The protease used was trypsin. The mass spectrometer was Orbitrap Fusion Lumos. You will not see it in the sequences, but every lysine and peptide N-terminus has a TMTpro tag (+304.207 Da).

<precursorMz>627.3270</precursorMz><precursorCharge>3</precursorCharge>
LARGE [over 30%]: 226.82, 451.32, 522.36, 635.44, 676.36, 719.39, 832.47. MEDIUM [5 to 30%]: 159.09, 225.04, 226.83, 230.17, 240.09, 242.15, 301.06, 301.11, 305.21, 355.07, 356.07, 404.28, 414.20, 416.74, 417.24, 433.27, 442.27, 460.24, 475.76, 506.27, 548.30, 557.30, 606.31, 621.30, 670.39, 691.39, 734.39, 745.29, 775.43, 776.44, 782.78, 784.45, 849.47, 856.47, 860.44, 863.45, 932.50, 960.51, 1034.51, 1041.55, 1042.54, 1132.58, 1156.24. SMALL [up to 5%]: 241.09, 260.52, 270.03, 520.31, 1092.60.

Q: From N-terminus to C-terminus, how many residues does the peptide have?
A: It contains 14 residues.

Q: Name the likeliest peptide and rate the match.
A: QDAGVGQWIDLM(ox)AR (99%)

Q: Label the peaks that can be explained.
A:
m/z 159.09: Imm-W
m/z 305.21: intact tag
m/z 433.27: b(1)
m/z 442.27: y(4)-CH4SO
m/z 506.27: y(4)
m/z 520.31: a(2)
m/z 548.30: b(2)
m/z 557.30: y(5)-CH4SO
m/z 621.30: y(5)
m/z 670.39: y(6)-CH4SO
m/z 676.36: b(4)
m/z 734.39: y(6)
m/z 775.43: b(5)
m/z 856.47: y(7)-CH4SO
m/z 1041.55: y(9)-CH4SO

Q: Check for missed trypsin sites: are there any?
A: Zero.

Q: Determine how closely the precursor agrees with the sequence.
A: The calculated value is m/z 627.3267, and the resulting error is +0.5 ppm.

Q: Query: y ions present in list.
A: y4, y5 and y6.